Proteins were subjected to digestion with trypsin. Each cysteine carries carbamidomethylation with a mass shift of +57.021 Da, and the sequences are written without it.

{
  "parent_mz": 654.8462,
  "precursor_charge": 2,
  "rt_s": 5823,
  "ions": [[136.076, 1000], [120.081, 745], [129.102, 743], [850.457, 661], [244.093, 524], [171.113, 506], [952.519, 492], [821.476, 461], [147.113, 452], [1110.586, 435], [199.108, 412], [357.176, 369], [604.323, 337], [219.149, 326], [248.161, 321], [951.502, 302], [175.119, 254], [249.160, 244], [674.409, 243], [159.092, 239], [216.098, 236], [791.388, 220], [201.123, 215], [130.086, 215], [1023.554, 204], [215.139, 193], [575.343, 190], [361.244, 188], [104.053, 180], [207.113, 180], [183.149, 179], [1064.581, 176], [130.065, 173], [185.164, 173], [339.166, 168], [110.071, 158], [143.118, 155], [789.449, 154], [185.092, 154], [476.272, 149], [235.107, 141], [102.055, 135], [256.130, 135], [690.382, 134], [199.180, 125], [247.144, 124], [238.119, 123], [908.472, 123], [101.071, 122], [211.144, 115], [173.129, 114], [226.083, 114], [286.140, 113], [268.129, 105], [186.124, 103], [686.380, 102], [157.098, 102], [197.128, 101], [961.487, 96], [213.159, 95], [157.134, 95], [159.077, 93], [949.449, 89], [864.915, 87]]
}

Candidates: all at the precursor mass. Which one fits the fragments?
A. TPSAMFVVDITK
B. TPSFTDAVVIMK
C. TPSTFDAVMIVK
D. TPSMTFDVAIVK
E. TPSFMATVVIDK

Option: A; peptide: TPSAMFVVDITK.

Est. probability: 0.99
Identified fragments: {"imm(F)": 120.08, "y1-18": 129.10, "a2": 171.11, "y8": 952.52, "y7": 821.48, "y1": 147.11, "y10": 1110.59, "b2": 199.11, "b4": 357.18, "y11^2": 604.32, "internal-FV-28": 219.15, "y2": 248.16, "y6": 674.41, "y1-17": 130.09, "y9": 1023.55, "internal-IT": 215.14, "y5": 575.34, "y3": 361.24, "imm(M)": 104.05, "b4-18": 339.17, "internal-PS": 185.09, "y4": 476.27, "internal-PSA": 256.13, "internal-FV": 247.14, "internal-PSA-18": 238.12, "b3": 286.14, "b3-18": 268.13, "internal-PS-28": 157.10, "internal-IT-18": 197.13, "internal-SA": 159.08}